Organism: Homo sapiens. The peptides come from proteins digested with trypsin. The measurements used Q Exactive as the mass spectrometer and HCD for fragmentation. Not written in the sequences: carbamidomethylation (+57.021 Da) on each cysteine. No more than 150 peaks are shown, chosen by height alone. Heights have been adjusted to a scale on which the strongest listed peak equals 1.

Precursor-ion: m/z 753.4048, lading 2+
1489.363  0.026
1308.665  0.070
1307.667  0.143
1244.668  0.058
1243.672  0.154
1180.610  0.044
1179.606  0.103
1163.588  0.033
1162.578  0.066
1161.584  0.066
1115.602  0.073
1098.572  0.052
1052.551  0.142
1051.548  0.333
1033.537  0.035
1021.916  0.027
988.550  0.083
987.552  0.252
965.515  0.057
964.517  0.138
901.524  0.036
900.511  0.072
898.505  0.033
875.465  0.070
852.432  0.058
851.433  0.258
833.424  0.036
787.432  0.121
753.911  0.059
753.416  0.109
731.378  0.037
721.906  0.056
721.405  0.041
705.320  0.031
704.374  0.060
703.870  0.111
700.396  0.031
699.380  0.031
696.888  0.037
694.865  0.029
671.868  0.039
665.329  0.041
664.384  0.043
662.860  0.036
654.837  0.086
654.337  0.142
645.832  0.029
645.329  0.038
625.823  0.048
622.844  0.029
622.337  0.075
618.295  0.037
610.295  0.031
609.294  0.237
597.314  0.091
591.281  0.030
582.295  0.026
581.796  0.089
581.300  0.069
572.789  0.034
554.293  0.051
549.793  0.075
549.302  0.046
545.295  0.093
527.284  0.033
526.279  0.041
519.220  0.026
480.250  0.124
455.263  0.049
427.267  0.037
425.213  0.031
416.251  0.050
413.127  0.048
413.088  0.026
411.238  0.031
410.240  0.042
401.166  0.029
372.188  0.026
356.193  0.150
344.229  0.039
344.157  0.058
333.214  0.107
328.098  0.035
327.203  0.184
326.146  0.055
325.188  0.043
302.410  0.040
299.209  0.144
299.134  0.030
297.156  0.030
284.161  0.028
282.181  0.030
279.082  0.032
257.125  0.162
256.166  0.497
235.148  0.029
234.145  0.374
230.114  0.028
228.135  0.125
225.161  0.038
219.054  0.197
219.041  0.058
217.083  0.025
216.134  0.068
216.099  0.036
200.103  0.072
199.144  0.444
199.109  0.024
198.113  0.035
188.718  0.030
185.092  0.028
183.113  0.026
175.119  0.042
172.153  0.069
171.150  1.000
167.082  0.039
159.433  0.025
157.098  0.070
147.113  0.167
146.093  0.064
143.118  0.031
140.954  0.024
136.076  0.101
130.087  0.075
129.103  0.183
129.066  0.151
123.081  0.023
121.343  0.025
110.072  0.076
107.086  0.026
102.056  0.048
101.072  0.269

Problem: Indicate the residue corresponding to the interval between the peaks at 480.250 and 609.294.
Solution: A difference of 129.044 is observed; it matches glutamate (E), residue mass 129.043.

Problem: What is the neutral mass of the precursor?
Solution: Evaluating 2 × (m/z − 1.00728) gives 1504.795 Da.

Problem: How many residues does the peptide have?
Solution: Residue count: 13.

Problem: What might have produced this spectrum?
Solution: VVGAQSLK[+114.0429]EM[+15.9949]VSK (prob. 0.99)

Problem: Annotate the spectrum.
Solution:
Imm-Q	101.072
Imm-E	102.056
internal GA	129.066
y1-H2O	129.103
y1-NH3	130.087
y1	147.113
internal VG	157.098
a2	171.150
a2 iso1	172.153
b2	199.144
internal AQ	200.103
internal QS	216.099
y2-H2O	216.134
internal VGA	228.135
y2	234.145
y2 iso1	235.148
b3	256.166
internal GAQ	257.125
a4	299.209
b4	327.203
y3	333.214
internal GAQS	344.157
internal VGAQ	356.193
internal K[+114.0429]E	372.188
y4-CH4SO	416.251
a5	427.267
b5	455.263
y4	480.250
y8 2+	526.279
y5-CH4SO	545.295
y9-H2O 2+	581.300
y9-NH3 2+	581.796
y9-NH3 2+ iso1	582.295
y5-H2O	591.281
y5	609.294
y5 iso1	610.295
internal K[+114.0429]EM[+15.9949]V	618.295
y11-CH4SO 2+	622.337
y11-CH4SO 2+ iso1	622.844
y10 2+	625.823
y11-H2O 2+	645.329
y11-H2O 2+ iso1	645.832
y11 2+	654.337
y11 2+ iso1	654.837
y12-CH4SO 2+	671.868
y12-H2O 2+	694.865
y12 2+	703.870
y12 2+ iso1	704.374
precursor-CH4SO 2+	721.405
precursor-CH4SO 2+ iso1	721.906
y6-CH4SO	787.432
y6-H2O	833.424
y6	851.433
y6 iso1	852.432
y7	964.517
y7 iso1	965.515
y8-CH4SO	987.552
y8-CH4SO iso1	988.550
y8-H2O	1033.537
y8	1051.548
y8 iso1	1052.551
y9-CH4SO	1115.602
y9	1179.606
y9 iso1	1180.610
y11-CH4SO	1243.672
y11-CH4SO iso1	1244.668
y11	1307.667
y11 iso1	1308.665

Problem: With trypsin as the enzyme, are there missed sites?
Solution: There are none.

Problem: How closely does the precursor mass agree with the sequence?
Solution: The mass error is +2.1 ppm, as the calculated m/z is 753.4032.

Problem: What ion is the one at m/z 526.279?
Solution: The signal at m/z 526.279 corresponds to y8 2+, namely the last 8 residues (SLKEMVSK), charge 2+.

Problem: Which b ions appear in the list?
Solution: b2, b3, b4 and b5.